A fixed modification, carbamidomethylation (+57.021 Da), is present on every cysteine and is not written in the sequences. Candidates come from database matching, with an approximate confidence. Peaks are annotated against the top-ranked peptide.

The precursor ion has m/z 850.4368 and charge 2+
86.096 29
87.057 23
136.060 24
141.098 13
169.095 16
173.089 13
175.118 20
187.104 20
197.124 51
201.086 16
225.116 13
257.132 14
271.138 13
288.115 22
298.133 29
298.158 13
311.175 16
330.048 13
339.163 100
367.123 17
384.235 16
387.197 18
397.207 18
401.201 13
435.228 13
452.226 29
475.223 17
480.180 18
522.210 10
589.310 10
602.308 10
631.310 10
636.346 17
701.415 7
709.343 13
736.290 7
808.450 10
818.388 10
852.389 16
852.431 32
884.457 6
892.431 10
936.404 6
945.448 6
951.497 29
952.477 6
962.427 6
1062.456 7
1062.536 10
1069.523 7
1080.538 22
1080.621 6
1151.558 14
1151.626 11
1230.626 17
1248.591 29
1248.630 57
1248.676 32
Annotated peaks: 86.096 = imm. L/I, 87.057 = imm. N, 175.118 = y1, 311.175 = a3, 339.163 = b3, 397.207 = int. PAEV, 401.201 = int. SEAI, 435.228 = b4-17, 452.226 = y3, 636.346 = y5, 852.431 = y7, 951.497 = y8, 1062.536 = y9-18, 1080.538 = y9, 1151.558 = y10, 1230.626 = b12-18, 1248.630 = b12
Peptide: [Gln->pyro-Glu]-QINLPAEVSEAIYNR
ID confidence: 0.99
Molecular formula: C75H118N20O25 | Calculated mass: 1698.8577 Da | Precursor error: +0.8 ppm | Intensity explained: 44% | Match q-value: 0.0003 | Order taken from the database: Q1-N3, L4-P5, S9-E10, A11-I12, Y13-N14

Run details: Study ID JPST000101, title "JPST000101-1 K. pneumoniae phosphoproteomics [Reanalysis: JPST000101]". Sampled organism(s): Klebsiella pneumoniae. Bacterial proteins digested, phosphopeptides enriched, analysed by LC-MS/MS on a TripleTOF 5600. Recorded for this sample: extract: phosphopeptide enrichment. The digesting enzyme was trypsin. Source instrument: TripleTOF 5600.